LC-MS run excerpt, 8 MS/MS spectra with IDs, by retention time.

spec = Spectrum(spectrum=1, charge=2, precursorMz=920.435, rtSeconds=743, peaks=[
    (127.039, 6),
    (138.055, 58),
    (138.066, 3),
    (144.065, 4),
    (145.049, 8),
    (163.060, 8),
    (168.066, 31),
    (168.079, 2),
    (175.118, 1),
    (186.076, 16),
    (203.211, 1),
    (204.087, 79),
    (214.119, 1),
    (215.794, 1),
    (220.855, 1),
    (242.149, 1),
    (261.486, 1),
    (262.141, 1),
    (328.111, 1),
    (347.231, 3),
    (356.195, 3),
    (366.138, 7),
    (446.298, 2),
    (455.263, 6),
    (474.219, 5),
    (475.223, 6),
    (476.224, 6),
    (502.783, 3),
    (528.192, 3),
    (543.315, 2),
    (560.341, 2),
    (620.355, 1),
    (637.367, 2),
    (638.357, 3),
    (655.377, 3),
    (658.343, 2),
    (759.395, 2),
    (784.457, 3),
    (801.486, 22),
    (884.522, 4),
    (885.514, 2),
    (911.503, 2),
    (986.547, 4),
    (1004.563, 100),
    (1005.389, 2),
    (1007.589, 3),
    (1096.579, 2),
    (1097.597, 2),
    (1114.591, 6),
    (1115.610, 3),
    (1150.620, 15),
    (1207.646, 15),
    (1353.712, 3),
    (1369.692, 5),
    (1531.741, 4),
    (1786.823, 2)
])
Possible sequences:
1. LQN[Glycan:HexNAc2Hex3Fuc1]VTVK: 90%
Monoisotopic mass: 1838.8507 Da; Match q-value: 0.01
Interpreted peaks: ox HexNAc fragment = 138.055, ox HexNAc fragment = 144.065, ox HexNAc-2H2O = 168.066, ox HexNAc-H2O = 186.076, ox HexNAc = 204.087, NV internal = 214.119, b_2 = 242.149, y_3 = 347.231, b_3 = 356.195, ox HexHexNAc = 366.138, y_4 = 446.298, b_4 = 455.263, Y1 2+ = 502.783, ox Hex2HexNAc = 528.192, y_5-NH3 = 543.315, y_5 = 560.341, b_6-H2O = 637.367, b_6-NH3 = 638.357, b_6 = 655.377, Y0 = 801.486, Y1 = 1004.563, Y1+Fuc = 1150.620, Y2 = 1207.646, Y2+Fuc = 1353.712, Y3 = 1369.692, Y4 = 1531.741

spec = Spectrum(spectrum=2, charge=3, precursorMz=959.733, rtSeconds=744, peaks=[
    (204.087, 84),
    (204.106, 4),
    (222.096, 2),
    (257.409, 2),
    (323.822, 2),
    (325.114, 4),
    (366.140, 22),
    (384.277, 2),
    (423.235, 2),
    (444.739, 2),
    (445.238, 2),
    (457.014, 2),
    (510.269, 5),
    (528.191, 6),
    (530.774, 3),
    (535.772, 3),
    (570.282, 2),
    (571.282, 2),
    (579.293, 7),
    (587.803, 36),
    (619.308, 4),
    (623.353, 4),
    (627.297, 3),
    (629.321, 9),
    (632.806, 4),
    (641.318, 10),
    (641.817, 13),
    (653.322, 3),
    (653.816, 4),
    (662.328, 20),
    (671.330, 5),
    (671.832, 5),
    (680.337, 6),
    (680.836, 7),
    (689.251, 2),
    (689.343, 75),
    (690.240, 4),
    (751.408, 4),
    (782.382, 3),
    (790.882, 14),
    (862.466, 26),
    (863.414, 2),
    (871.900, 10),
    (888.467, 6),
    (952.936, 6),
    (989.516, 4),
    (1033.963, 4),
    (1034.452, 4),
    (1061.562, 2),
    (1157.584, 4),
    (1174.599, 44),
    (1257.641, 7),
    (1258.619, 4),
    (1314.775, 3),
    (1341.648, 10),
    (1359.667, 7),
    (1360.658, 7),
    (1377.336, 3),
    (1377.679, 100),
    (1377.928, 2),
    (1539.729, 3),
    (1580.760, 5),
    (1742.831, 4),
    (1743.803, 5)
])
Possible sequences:
1. N[Glycan:HexNAc2Hex8]ATHQISTFR: 90%
Monoisotopic mass: 2876.1704 Da; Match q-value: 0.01
Interpreted peaks: ox HexNAc = 204.087, ox HexHexNAc = 366.140, y_3 = 423.235, y_7 2+ = 444.739, y_7 2+ 13C = 445.238, y_4 = 510.269, ox Hex2HexNAc = 528.191, y_9 2+ = 530.774, Y0 2+ = 587.803, y_5 = 623.353, Y1 2+ = 689.343, y_6 = 751.408, Y2 2+ = 790.882, Y3 2+ = 871.900, y_7 = 888.467, Y4 2+ = 952.936, y_8 = 989.516, Y5 2+ = 1033.963, Y0 = 1174.599, Y1 = 1377.679, Y2 = 1580.760

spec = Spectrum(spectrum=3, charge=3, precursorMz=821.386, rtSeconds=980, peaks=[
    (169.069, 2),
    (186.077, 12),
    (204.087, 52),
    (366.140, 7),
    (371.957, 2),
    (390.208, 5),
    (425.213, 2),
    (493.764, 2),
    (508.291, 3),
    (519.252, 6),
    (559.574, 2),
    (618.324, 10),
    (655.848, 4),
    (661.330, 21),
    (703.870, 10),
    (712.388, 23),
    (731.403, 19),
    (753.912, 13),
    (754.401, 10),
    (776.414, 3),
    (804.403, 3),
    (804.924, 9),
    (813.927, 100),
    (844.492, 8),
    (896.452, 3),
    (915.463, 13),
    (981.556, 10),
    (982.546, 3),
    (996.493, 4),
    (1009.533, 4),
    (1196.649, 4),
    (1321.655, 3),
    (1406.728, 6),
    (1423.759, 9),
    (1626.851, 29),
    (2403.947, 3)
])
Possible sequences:
1. INNTHIIVEQSR carrying about 1038 Da of N-glycan of unsettled composition: 90%
Interpreted peaks: ox HexNAc-H2O = 186.077, ox HexNAc = 204.087, ox HexHexNAc = 366.140, y_3 = 390.208, b_4-H2O = 425.213, y_4 = 519.252, y_5 = 618.324, y_11 2+ = 655.848, Y0 2+ = 712.388, y_6 = 731.403, Y1 2+ = 813.927, y_7 = 844.492, Y2 2+ = 915.463, y_8 = 981.556, Y3 2+ = 996.493, y_10 = 1196.649, Y0 = 1423.759, Y1 = 1626.851

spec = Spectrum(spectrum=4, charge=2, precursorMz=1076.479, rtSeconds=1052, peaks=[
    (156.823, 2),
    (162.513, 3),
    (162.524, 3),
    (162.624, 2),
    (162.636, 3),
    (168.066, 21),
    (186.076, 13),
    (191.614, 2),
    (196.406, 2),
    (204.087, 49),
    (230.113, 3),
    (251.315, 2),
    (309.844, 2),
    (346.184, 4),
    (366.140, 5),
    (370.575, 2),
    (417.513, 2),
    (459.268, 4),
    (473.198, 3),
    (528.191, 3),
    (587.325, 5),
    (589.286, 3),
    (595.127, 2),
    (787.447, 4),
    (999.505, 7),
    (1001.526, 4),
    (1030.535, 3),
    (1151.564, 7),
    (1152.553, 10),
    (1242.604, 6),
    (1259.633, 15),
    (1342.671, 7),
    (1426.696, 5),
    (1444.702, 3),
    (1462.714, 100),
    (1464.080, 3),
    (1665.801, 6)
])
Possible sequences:
1. TQN[Glycan:HexNAc2Hex3]ESIQLGNR: 90%
Monoisotopic mass: 2150.9438 Da; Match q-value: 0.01
Interpreted peaks: ox HexNAc-2H2O = 168.066, ox HexNAc-H2O = 186.076, ox HexNAc = 204.087, b_2 = 230.113, y_3 = 346.184, ox HexHexNAc = 366.140, y_4 = 459.268, b_4 = 473.198, ox Hex2HexNAc = 528.191, y_5 = 587.325, y_7 = 787.447, y_9 = 1030.535, Y0 = 1259.633, Y1 = 1462.714, Y2 = 1665.801

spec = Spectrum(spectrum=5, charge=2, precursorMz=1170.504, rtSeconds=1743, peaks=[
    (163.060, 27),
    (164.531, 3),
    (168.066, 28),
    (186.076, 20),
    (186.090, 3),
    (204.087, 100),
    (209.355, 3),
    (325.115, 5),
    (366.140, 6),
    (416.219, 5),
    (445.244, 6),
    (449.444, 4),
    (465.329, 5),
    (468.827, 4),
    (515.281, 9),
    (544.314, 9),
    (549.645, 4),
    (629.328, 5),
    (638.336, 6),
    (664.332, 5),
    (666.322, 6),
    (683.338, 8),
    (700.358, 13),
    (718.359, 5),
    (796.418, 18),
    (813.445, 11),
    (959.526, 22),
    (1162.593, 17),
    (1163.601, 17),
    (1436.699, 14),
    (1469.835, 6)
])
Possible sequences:
1. N[Glycan:HexNAc2Hex6]STIVNALQ isolated at M+2: 90%
Monoisotopic mass: 2336.9840 Da; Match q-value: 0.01
Interpreted peaks: ox HexNAc-2H2O = 168.066, ox HexNAc-H2O = 186.076, NA internal = 186.090, ox HexNAc = 204.087, ox HexHexNAc = 366.140, b_4 = 416.219, y_4 = 445.244, b_5 = 515.281, y_5 = 544.314, b_6 = 629.328, b_7-NH3 = 683.338, b_7 = 700.358, b_8-NH3 = 796.418, b_8 = 813.445, Y0 = 959.526, Y1 = 1162.593, Y1 13C = 1163.601

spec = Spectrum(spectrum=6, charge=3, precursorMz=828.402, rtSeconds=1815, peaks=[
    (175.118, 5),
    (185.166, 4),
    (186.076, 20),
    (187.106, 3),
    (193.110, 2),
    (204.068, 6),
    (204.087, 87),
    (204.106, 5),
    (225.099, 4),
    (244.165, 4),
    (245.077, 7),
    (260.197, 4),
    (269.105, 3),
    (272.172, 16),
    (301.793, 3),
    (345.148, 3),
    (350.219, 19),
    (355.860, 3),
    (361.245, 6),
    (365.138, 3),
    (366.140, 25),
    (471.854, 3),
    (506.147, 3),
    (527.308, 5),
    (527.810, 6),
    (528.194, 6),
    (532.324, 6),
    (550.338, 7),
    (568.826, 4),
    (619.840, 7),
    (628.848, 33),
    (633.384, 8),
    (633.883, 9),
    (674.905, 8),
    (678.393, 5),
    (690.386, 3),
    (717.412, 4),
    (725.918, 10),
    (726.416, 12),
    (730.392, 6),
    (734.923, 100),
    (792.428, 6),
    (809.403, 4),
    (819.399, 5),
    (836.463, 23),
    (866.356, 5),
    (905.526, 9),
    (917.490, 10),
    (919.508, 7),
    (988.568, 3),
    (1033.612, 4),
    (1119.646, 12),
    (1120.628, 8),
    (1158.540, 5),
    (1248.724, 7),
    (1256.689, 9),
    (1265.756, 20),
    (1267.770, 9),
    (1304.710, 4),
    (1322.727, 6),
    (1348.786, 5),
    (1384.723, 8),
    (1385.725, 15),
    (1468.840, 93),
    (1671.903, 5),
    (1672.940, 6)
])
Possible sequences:
1. VLHSLQN[Glycan:HexNAc2Hex5]ITLK isolated at M+1: 90%
Monoisotopic mass: 2481.1732 Da; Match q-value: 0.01
Interpreted peaks: a_2 = 185.166, ox HexNAc-H2O = 186.076, ox HexNAc = 204.087, HS internal = 225.099, y_2 = 260.197, b_3 = 350.219, y_3 = 361.245, ox HexHexNAc = 366.140, y_9 2+ = 527.308, y_9 2+ 13C = 527.810, ox Hex2HexNAc = 528.194, b_5-H2O = 532.324, b_5 = 550.338, Y0 2+ = 633.384, Y0 2+ 13C = 633.883, b_6 = 678.393, Y1 2+ = 734.923, b_7 = 792.428, Y2 2+ = 836.463, b_8 = 905.526, Y3 2+ = 917.490, b_9-H2O = 988.568, b_10 = 1119.646, Y0 = 1265.756, Y1 = 1468.840, Y2 = 1671.903

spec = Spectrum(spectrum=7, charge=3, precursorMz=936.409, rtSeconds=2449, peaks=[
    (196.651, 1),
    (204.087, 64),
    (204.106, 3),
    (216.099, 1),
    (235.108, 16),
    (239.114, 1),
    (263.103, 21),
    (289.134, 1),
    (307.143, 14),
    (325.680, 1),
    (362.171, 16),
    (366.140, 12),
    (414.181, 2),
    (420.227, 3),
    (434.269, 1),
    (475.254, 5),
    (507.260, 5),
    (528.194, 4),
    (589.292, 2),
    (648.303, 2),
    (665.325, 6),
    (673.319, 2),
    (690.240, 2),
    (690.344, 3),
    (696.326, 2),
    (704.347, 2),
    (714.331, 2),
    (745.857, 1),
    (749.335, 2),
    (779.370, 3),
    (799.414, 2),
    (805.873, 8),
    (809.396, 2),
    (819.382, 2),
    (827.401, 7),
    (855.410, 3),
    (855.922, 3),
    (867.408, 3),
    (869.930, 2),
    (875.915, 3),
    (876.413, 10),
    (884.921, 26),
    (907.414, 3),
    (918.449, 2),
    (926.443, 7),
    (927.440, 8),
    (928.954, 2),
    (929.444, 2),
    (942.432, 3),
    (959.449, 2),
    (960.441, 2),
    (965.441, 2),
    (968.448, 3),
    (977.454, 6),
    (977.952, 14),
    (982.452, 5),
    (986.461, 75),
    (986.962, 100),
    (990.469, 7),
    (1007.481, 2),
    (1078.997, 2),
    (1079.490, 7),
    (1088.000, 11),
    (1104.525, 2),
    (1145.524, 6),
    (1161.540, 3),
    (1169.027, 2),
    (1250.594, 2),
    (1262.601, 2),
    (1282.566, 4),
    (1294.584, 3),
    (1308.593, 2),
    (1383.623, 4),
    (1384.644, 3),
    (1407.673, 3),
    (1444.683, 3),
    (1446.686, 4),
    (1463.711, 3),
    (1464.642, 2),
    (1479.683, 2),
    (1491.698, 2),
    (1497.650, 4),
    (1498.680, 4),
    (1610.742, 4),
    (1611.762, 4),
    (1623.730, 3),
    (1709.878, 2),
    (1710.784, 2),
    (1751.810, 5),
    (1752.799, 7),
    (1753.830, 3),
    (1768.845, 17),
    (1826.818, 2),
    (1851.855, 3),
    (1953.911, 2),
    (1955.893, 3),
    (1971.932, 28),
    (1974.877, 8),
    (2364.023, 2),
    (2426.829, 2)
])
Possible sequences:
1. DFVLNTHYNGTSLC[Carbamidomethyl]K plus an N-glycan near 1038 Da; its composition is open: 90%
Interpreted peaks: ox HexNAc = 204.087, NT internal = 216.099, a_2 = 235.108, TH internal = 239.114, b_2 = 263.103, y_2-H2O = 289.134, y_2 = 307.143, b_3 = 362.171, ox HexHexNAc = 366.140, y_3 = 420.227, b_4 = 475.254, y_4 = 507.260, ox Hex2HexNAc = 528.194, b_5 = 589.292, y_6-NH3 = 648.303, y_6 = 665.325, b_6-NH3 = 673.319, b_6 = 690.344, y_12 2+ = 704.347, y_7 = 779.370, a_7 = 799.414, b_7-H2O = 809.396, b_7 = 827.401, Y0 2+ = 884.921, y_8 = 942.432, Y1 2+ = 986.461, Y1 2+ 13C = 986.962, b_8 = 990.469, y_9 = 1079.490, Y2 2+ = 1088.000, b_9 = 1104.525, b_10 = 1161.540, Y3 2+ = 1169.027, y_11 = 1294.584, y_12 = 1407.673, b_13-H2O = 1444.683, Y0 = 1768.845, Y1 = 1971.932

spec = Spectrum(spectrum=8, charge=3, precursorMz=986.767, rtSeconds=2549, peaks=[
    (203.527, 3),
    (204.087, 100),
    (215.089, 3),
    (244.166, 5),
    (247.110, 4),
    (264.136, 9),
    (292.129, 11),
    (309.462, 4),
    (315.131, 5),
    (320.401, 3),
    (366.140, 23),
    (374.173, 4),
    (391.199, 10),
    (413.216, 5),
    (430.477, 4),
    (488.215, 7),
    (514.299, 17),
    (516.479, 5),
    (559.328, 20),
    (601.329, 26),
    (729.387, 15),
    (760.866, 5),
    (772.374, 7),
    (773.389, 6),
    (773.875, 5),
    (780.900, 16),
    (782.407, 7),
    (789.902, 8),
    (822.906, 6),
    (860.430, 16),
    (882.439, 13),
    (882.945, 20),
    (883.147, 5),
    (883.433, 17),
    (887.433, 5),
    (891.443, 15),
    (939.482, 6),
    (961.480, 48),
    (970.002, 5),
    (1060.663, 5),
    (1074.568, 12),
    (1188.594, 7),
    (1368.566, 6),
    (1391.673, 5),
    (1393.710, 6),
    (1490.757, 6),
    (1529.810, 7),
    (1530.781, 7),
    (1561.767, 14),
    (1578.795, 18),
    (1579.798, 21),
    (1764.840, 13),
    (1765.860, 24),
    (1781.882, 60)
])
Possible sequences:
1. QYVN[Glycan:HexNAc2Hex6]ITMQSPIER isolated at M+1: 90%
Monoisotopic mass: 2956.2629 Da; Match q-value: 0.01
Interpreted peaks: ox HexNAc = 204.087, a_2 = 264.136, b_2 = 292.129, ox HexHexNAc = 366.140, b_3-NH3 = 374.173, b_3 = 391.199, b_4-NH3 = 488.215, y_4 = 514.299, y_5 = 601.329, y_6 = 729.387, Y0 2+ = 789.902, y_7 = 860.430, Y1 2+ = 891.443, y_8 = 961.480, y_9 = 1074.568, y_10 = 1188.594, Y0 = 1578.795, Y0 13C = 1579.798, Y1 = 1781.882

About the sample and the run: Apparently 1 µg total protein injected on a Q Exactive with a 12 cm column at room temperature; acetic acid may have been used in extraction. The digestion used trypsin. The method of fragmentation was HCD.